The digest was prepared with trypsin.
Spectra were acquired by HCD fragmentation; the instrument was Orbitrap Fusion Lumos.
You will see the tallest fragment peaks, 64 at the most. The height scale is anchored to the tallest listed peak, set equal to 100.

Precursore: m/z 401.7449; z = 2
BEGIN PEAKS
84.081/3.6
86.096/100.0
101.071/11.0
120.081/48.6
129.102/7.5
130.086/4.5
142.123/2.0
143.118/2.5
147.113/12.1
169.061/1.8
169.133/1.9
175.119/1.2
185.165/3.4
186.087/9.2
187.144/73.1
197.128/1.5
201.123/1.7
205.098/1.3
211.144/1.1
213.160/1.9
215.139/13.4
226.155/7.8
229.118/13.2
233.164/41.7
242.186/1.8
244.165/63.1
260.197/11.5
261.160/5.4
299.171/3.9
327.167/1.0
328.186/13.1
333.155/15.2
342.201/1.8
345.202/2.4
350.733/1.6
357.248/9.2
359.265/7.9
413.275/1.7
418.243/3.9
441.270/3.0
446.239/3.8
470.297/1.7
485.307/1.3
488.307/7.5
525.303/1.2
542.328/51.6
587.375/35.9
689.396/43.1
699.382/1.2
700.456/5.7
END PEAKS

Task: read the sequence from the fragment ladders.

The precursor m/z of 401.7449 at charge 2+ translates to a neutral mass of 801.475 Da.

y series, read from the C-terminus, beginning at water plus a proton (19.018):
y1 147.113: +128.095 = K
y2 244.165: +97.052 = P
y3 357.248: +113.083 = L/I
y4 485.307: +128.059 = Q
y5 542.328: +57.021 = G
y6 689.396: +147.068 = F
Gap from the last y ion to MH+: 113.09 = L/I

b ladder (N-terminus first), start = proton (1.007):
b2 261.160: +260.153 = maybe F + L/I; order not shown
b4 446.239: +185.079 = maybe A + N, or G + Q; order not shown
Final b -> MH+ less water: 338.23 = a gap, not read here

Match: LFGQLPK, calculated mass 801.475 Da. Caveat: nothing in these steps tells L from I.

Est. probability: 99%
Assignments: imm. K-17 at 84.081; imm. L/I at 86.096; imm. Q at 101.071; imm. F at 120.081; y1-18 at 129.102; y1-17 at 130.086; y1 at 147.113; internal-GQ at 186.087; internal-FG at 205.098; internal-LP at 211.144; y2-18 at 226.155; a2 at 233.164; y2 at 244.165; b2 at 261.160; internal-GQL at 299.171; internal-FGQ at 333.155; y6(2+) at 345.202; y3 at 357.248; a4 at 418.243; b4 at 446.239; y4 at 485.307; y5-17 at 525.303; y5 at 542.328; y6 at 689.396